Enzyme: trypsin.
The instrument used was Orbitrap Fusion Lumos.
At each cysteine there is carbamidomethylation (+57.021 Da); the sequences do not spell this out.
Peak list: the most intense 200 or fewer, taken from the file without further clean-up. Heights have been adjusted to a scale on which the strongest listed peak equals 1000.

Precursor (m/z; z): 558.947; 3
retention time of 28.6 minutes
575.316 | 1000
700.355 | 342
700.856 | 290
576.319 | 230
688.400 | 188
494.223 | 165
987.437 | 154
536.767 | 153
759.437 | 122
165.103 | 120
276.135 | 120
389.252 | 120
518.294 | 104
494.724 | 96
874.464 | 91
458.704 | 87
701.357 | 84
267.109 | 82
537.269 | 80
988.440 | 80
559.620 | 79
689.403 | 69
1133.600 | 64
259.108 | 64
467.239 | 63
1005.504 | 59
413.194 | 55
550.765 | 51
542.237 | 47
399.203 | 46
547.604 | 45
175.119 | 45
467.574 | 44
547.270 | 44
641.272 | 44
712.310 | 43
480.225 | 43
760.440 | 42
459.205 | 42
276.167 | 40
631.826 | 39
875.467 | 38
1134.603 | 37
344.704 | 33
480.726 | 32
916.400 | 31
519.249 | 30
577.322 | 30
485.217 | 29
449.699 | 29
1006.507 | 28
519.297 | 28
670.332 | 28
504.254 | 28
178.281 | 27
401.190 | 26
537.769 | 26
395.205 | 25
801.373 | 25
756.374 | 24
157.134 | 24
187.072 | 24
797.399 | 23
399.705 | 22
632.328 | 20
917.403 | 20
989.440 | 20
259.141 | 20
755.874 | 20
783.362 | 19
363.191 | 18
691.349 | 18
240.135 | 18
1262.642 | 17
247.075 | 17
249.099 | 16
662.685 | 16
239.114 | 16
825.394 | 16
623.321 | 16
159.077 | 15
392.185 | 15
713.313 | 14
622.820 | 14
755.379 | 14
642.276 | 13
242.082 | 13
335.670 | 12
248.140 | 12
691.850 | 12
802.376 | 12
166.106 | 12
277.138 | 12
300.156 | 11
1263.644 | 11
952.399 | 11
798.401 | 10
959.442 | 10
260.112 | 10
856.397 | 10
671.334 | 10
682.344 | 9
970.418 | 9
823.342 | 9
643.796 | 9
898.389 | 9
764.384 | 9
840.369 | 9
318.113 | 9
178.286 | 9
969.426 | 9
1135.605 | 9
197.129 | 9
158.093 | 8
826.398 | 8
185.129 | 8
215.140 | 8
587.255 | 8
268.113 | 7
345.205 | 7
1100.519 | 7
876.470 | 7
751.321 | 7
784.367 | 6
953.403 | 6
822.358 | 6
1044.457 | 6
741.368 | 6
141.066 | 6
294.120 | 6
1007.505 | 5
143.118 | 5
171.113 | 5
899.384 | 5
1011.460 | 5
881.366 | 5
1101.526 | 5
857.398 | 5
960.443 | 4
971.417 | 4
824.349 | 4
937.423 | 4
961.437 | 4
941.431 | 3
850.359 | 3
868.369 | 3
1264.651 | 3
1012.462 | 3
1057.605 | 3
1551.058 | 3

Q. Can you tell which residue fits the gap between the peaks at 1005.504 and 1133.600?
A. That is a gap of 128.096, so it matches lysine (K) (residue mass 128.095).

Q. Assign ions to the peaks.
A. 143.118 int(IG-28), 157.134 int(AI-28), 158.093 y(1)-17, 159.077 int(DA-28), 171.113 int(IG), 175.119 y(1), 185.129 int(AI), 187.072 int(DA), 197.129 int(LT-18), 215.140 int(LT), 239.114 int(HE-28), 247.075 int(MD), 248.140 a(2), 249.099 int(HE-18), 259.108 b(2)-17, 259.141 y(2)-17, 260.112 b(2)-17 isotope, 267.109 int(HE), 268.113 int(HE) isotope, 276.135 b(2), 276.167 y(2), 277.138 b(2) isotope, 300.156 int(DAI), 318.113 int(MDA), 335.670 b(5)(2+), 344.704 y(6)(2+), 345.205 y(6)(2+) isotope, 389.252 y(3), 392.185 b(6)-18(2+), 395.205 int(HEK), 401.190 b(6)(2+), 413.194 b(3), 449.699 b(7)-18(2+), 458.704 b(7)(2+), 459.205 b(7)(2+) isotope, 467.239 y(12)(3+), 467.574 y(12)(3+) isotope, 485.217 b(8)-18(2+), 494.223 b(8)(2+), 494.724 b(8)(2+) isotope, 518.294 y(4), 519.297 y(4) isotope, 542.237 b(4), 550.765 b(9)(2+), 575.316 y(5), 576.319 y(5) isotope, 577.322 y(5) 2nd isotope, 622.820 y(11)-18(2+), 623.321 y(11)-18(2+) isotope, 631.826 y(11)(2+), 632.328 y(11)(2+) isotope, 643.796 b(11)(2+), 670.332 b(5), 671.334 b(5) isotope, 688.400 y(6), 689.403 y(6) isotope, 691.349 y(12)-18(2+), 691.850 y(12)-18(2+) isotope, 700.355 y(12)(2+), 700.856 y(12)(2+) isotope, 701.357 y(12)(2+) 2nd isotope, 755.379 y(13)-18(2+), 755.874 y(13)-17(2+), 756.374 y(13)-17(2+) isotope, 759.437 y(7), 760.440 y(7) isotope, 764.384 y(13)(2+), 783.362 b(6)-18, 784.367 b(6)-18 isotope, 801.373 b(6), 802.376 b(6) isotope, 874.464 y(8), 875.467 y(8) isotope, 876.470 y(8) 2nd isotope, 898.389 b(7)-18, 899.384 b(7)-18 isotope, 916.400 b(7), 917.403 b(7) isotope, 959.442 a(8), 960.443 a(8) isotope, 969.426 b(8)-18, 970.418 b(8)-17, 971.417 b(8)-17 isotope, 987.437 b(8), 988.440 b(8) isotope, 989.440 b(8) 2nd isotope, 1005.504 y(9), 1006.507 y(9) isotope, 1007.505 y(9) 2nd isotope, 1100.519 b(9), 1101.526 b(9) isotope, 1133.600 y(10), 1134.603 y(10) isotope, 1135.605 y(10) 2nd isotope, 1262.642 y(11), 1263.644 y(11) isotope, 1264.651 y(11) 2nd isotope

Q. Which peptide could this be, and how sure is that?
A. {"FQHEKMDAIGELTR": "firm, 99%"}